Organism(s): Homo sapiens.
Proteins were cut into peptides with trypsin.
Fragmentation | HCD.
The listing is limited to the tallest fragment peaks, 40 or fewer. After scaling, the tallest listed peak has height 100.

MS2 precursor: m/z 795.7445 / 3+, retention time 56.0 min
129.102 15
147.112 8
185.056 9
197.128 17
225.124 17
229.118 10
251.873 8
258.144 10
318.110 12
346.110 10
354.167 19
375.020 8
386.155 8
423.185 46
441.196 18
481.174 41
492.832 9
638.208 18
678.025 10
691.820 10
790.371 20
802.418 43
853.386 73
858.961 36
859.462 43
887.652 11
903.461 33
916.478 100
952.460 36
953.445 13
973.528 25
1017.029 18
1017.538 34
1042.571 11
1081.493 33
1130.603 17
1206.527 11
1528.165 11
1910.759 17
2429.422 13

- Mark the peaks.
  129.102 = y1-H2O; 147.112 = y1; 197.128 = a2; 225.124 = b2; 229.118 = int LD; 258.144 = y2-H2O; 354.167 = b3; 423.185 = b4-H2O; 441.196 = b4; 678.025 = y17^3+; 790.371 = y6; 802.418 = y13^2+; 858.961 = y14^2+; 859.462 = y14^2+ M+1; 903.461 = y7; 916.478 = y15^2+; 1130.603 = y9

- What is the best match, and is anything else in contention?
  {"[-17.0265]-QLESLDLTDEKKVLEWAQEK": 0.99}